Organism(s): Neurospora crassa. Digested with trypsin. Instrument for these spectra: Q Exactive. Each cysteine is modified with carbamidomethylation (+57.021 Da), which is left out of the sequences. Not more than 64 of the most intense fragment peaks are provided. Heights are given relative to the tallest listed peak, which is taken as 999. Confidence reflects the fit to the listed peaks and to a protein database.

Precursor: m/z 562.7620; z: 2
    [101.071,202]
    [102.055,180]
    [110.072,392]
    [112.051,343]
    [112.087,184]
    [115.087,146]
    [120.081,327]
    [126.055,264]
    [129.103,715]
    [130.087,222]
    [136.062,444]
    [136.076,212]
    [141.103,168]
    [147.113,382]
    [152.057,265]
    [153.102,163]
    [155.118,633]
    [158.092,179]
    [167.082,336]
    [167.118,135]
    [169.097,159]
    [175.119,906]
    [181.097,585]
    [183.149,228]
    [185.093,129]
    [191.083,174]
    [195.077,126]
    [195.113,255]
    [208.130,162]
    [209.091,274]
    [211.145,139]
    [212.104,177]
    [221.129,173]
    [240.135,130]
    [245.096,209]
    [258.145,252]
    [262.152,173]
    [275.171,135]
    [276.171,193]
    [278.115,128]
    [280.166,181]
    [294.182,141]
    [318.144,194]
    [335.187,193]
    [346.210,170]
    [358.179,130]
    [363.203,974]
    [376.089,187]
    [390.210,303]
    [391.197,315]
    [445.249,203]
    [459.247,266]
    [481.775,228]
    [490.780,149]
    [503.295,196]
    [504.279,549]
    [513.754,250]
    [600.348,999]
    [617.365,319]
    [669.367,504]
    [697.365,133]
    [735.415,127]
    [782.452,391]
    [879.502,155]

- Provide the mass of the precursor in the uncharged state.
  Result 1123.509 Da; calc: (m/z − 1.00728) × 2.

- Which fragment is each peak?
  {"175.12": "y1 +R", "390.21": "y3 +SQ", "503.30": "y4 +L", "600.35": "y5 +P", "245.10": "b2 +M[Oxidation]P", "358.18": "b3 +L", "158.09": "y1-17", "669.37": "y6-98", "335.19": "y6-98^2+", "782.45": "y7-98", "879.50": "y8-98", "181.10": "b2-64", "294.18": "b3-64", "101.07": "imm(Q)", "112.09": "imm(R-17)"}

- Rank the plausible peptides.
  M[Oxidation]PLS[Phospho]PLSQR (99%)

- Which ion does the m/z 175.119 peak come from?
  m/z 175.119 is due to y1, that is, the last residue (R), charge 1+.

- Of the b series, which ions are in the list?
  b2 and b3.

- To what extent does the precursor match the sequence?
  The mass error is -0.2 ppm, as the calculated m/z is 562.7621.

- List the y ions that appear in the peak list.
  y1, y3, y4 and y5.